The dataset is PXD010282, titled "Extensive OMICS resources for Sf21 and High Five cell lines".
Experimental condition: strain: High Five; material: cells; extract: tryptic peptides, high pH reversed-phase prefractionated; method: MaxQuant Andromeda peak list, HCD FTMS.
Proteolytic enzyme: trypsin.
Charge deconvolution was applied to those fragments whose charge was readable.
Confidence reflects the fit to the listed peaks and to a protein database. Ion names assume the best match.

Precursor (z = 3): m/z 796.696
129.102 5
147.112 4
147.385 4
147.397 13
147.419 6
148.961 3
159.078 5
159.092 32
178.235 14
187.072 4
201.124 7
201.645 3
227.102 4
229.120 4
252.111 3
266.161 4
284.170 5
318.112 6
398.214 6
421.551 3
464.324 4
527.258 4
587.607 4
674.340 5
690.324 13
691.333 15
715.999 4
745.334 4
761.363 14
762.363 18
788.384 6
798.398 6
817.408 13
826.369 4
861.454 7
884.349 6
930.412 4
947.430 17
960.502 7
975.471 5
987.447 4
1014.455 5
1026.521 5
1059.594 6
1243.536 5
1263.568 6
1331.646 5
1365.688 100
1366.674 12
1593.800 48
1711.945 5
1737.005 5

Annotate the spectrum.
y1-18: 129.102
y1: 147.112
a2: 159.078
imm W: 159.092
b2: 187.072
y2-18: 266.161
y2: 284.170
b3: 318.112
y3: 398.214
y4: 527.258
y5: 690.324
y6: 761.363
y7-17: 930.412
y7: 947.430
b9: 1014.455
y10-18: 1243.536

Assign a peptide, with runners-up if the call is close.
EGMVTMHDILDAQWAYENHK, probability 0.99

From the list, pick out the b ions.
b2, b3 and b9.